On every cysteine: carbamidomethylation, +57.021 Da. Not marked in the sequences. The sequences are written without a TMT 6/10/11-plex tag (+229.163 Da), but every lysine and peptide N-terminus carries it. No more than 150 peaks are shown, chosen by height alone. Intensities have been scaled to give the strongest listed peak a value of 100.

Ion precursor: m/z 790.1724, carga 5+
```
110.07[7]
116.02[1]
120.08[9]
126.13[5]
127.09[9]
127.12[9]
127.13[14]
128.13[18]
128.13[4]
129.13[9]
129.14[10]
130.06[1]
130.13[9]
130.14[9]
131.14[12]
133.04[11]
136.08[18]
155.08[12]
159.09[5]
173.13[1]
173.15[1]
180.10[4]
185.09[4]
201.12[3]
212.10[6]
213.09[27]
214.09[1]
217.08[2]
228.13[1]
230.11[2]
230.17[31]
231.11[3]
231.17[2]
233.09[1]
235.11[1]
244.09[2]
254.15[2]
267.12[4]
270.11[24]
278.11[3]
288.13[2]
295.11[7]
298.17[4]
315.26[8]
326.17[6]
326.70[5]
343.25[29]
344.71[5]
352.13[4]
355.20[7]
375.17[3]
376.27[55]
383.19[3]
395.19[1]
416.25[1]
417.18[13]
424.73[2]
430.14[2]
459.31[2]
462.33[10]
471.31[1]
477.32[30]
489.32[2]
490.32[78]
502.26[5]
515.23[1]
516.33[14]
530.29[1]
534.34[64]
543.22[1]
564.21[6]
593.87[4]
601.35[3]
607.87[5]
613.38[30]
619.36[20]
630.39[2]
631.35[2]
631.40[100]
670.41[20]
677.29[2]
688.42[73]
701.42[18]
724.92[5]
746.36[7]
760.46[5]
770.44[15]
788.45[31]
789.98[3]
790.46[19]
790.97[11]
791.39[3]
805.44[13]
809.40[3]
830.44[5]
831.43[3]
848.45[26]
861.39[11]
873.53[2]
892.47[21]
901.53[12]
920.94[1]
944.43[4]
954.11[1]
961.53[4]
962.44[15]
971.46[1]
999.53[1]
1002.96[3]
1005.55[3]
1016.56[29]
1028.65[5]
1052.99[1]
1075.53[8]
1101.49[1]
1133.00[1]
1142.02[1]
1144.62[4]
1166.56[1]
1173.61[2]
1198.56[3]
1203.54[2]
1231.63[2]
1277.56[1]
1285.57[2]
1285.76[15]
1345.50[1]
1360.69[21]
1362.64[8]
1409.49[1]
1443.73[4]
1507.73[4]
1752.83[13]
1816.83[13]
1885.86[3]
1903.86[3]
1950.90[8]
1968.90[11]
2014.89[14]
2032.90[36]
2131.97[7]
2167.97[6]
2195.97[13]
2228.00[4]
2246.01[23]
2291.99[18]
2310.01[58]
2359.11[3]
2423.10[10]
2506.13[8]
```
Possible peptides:
  LFPNSLDQTDM[Oxidation]HGDSEYNIM[Oxidation]FGPDICGPGTK: 99%
Calculated mass: 3945.8265 Da; Backbone bonds with an ion: 25 of 30; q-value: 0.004; Protein match: Calreticulin (CALR, P27797); Protein's organism: Homo sapiens; Order not shown by the fragments: P3-N4, T9-D10, H12-G13, F21-G22, P23-D24
Assigned peaks:
H immonium	110.07
F immonium	120.08
tag reporter	126.13
internal GP-CO	127.09
tag reporter	127.12
tag reporter	127.13
tag reporter	128.13
tag reporter	128.13
tag reporter	129.13
tag reporter	129.14
tag reporter	130.13
tag reporter	130.14
tag reporter	131.14
C(cam) immonium	133.04
Y immonium	136.08
internal GP	155.08
internal SL-CO	173.13
internal PD-CO	185.09
internal SL	201.12
internal PN	212.10
internal PD	213.09
internal PD isotope	214.09
internal TD	217.08
internal NI	228.13
internal QT	230.11
whole tag	230.17
whole tag isotope	231.17
internal DQ	244.09
internal M[Oxidation]F-CO	267.12
internal GPD	270.11
internal YN	278.11
internal M[Oxidation]F	295.11
a1	315.26
internal PDI	326.17
b1	343.25
y5^2+	344.71
internal M[Oxidation]FG	352.13
internal NIM[Oxidation]	375.17
y1	376.27
internal GPDI	383.19
internal FGPD	417.18
y6^2+	424.73
y2-H2O	459.31
a2	462.33
y2	477.32
b2	490.32
y3-H2O	516.33
y3	534.34
internal PDICG	543.22
y4-H2O	613.38
y4	631.40
y5-H2O	670.41
y5	688.42
b4	701.42
a5	760.46
b5-H2O	770.44
b5	788.45
y6-H2O	830.44
y6-NH3	831.43
y6	848.45
a6	873.53
b6	901.53
y7	961.53
b7-NH3	999.53
b7	1016.56
b8	1144.62
y9	1173.61
b19-NH3^2+	1203.54
b20^2+	1285.57
b10	1360.69
b11-CH4SO	1443.73
b11	1507.73
b14-CH4SO	1752.83
b14	1816.83
b15-H2O	1885.86
b15	1903.86
b16-CH4SO	1968.90
b16-H2O	2014.89
b16	2032.90
b17-CH4SO	2131.97
a17	2167.97
b17	2195.97
y18-H2O	2228.00
y18	2246.01
b18-H2O	2291.99
b18	2310.01
b19	2423.10
b20-CH4SO	2506.13

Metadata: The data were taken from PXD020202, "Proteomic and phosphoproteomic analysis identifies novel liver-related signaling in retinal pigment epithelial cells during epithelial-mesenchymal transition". In terms of species, the sample is from Homo sapiens. Recorded for this sample: strain: hiPSC-derived retinal pigment epithelium (from IMR-90 fibroblast iPSCs); material: cells. Digestion of the proteins employed trypsin. Mass spectrometer: Q Exactive. The software merged each recognised isotope cluster into one peak at charge 1.